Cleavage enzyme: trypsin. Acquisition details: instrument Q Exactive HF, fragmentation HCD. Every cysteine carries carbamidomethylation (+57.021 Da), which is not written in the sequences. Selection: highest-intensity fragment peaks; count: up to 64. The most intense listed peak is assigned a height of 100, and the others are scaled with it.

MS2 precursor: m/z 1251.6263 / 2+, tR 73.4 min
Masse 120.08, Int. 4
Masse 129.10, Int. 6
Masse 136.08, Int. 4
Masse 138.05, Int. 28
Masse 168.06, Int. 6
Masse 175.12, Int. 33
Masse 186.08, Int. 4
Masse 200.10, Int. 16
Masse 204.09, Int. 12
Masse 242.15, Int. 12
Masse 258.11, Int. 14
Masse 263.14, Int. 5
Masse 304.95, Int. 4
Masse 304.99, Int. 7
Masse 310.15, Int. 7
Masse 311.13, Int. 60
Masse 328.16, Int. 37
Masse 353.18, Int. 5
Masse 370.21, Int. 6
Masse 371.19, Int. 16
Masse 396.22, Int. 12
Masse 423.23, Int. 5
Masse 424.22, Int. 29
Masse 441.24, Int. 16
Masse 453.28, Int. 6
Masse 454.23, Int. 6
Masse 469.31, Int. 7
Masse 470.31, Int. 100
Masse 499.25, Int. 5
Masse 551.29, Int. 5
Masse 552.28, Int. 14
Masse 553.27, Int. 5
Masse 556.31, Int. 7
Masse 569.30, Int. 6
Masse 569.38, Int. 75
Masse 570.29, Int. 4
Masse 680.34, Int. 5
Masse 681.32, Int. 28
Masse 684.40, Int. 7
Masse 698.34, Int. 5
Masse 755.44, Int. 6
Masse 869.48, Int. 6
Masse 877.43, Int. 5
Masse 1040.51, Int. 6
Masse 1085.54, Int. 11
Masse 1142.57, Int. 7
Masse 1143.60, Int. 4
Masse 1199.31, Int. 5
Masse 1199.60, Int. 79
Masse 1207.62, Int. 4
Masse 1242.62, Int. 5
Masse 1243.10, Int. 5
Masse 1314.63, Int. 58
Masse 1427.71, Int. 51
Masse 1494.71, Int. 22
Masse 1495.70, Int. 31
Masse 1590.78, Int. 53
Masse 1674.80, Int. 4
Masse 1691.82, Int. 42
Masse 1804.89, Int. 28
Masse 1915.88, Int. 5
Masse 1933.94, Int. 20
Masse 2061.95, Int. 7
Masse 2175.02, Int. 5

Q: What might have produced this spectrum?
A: QAQLQELTYLN[Deamidated]GGSENADVPVVR [99%]

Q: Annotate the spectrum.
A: y1 175.12 | y4 470.31 | y5 569.38 | y6 684.40 | y7 755.44 | y8 869.48 | y10 1085.54 | y11 1142.57 | y12 1199.60 | y13 1314.63 | y14 1427.71 | y15 1590.78 | y16 1691.82 | y17 1804.89 | y18 1933.94 | b2 200.10 | b3 328.16 | b4 441.24 | b5 569.30 | b6 698.34 | y4-NH3 453.28 | y16-NH3 1674.80 | b3-H2O 310.15 | b3-NH3 311.13 | b4-H2O 423.23 | b4-NH3 424.22 | b5-H2O 551.29 | b5-NH3 552.28 | b6-H2O 680.34 | b6-NH3 681.32 | b18-H2O 1915.88 | precursor-H2O 2+ 1242.62 | precursor-NH3 2+ 1243.10 | QL internal 242.15 | QE internal 258.11 | LQE-H2O internal 353.18 | QLQ internal 370.21 | LQE internal 371.19 | Imm-Y 136.08

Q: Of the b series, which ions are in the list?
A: b2, b3, b4, b5 and b6.